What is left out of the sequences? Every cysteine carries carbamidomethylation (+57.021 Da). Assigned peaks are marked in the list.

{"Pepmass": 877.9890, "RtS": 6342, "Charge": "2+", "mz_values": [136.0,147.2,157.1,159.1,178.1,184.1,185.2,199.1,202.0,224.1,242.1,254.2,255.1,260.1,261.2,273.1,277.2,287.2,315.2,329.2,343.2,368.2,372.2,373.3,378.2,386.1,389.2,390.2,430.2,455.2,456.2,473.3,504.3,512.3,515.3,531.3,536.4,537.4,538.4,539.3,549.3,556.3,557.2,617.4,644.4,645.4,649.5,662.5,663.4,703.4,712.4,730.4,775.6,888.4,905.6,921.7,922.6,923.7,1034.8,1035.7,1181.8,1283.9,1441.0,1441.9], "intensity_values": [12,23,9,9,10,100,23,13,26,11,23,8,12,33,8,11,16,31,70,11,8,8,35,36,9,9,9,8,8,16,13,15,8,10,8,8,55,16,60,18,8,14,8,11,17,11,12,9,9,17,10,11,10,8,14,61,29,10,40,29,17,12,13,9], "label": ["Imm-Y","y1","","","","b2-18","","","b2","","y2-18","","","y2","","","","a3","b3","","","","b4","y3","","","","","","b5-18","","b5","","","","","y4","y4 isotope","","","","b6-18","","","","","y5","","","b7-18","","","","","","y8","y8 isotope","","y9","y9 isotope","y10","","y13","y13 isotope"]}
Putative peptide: [+43.0058]-SAIGTTFLGNTIYLLK
ID confidence: 90%
Other possibilities: none
Formula: C81H131N19O24
Theoretical neutral mass: 1753.9614 Da
Error: +1.1 ppm
Share of listed intensity explained: 61%

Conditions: The proteins were cleaved with trypsin. Dissociation method: HCD. Low-resolution MS/MS; allow 0.5 m/z on fragment masses.